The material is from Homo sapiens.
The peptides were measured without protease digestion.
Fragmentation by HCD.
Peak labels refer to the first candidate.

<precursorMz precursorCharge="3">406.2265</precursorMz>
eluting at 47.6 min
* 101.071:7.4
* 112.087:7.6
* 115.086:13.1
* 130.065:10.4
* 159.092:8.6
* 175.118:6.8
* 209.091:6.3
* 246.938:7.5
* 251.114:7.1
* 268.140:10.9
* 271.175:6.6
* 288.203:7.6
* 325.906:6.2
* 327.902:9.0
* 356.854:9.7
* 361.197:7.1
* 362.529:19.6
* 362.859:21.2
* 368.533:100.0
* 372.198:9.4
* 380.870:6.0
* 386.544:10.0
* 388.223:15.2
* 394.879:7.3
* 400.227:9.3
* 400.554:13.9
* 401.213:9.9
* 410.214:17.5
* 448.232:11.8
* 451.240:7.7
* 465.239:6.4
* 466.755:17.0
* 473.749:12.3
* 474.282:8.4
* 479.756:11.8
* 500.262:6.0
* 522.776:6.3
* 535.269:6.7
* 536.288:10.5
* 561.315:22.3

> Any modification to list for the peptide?
No modifications to list.

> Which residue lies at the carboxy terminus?
Leucine or isoleucine [L/I].

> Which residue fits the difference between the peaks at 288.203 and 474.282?
Gap: 186.079 | Match: tryptophan (W) | Residue mass: 186.079

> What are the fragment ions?
a1 101.07
imm. R-NH3 112.09
imm. W 159.09
b2-NH3 268.14
y2-NH3 271.18
y2 288.20
b3 372.20
p-H2O+++ 400.23
p-NH3+++ 400.55
b7++ 465.24
y7++ 466.76
y3 474.28
b4 500.26
y8-NH3++ 536.29
y4 561.32

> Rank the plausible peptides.
QRSQRSWRL
Chance of being right: 0.99

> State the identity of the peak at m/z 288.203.
m/z 288.203 is labelled y2, which refers to the last 2 residues (RL), charge 1+.